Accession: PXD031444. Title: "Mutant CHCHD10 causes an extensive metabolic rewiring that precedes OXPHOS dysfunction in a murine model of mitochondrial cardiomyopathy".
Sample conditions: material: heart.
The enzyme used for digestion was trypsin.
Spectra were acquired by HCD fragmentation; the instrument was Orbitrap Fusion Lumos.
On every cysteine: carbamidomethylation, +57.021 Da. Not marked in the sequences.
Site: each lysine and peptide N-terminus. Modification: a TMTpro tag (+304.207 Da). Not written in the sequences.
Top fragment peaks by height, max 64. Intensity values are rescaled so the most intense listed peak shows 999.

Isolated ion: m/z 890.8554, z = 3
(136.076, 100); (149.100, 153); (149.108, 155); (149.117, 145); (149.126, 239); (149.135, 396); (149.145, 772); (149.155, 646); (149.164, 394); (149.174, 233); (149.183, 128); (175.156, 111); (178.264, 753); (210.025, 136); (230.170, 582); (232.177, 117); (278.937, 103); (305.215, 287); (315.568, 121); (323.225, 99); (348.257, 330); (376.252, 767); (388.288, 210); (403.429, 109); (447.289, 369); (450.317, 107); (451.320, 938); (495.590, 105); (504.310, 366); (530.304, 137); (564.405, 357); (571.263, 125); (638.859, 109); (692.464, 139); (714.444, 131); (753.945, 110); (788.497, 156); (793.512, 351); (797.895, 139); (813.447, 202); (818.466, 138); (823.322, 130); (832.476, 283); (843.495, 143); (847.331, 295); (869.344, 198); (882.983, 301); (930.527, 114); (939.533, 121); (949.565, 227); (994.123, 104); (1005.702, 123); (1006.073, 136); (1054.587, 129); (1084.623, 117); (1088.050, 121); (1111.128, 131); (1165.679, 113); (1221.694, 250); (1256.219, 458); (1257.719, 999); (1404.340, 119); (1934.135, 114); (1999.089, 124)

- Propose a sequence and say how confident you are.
  AAGPLESSGKEEITQLK
Match probability: 99%

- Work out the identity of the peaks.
  305.215 cleaved tag
348.257 a1
376.252 b1
447.289 b2
451.320 y1
504.310 b3
564.405 y2
692.464 y3
714.444 b5
753.945 b10²⁺
793.512 y4
818.466 b11²⁺
843.495 b6
882.983 b12²⁺
930.527 b7
939.533 b13²⁺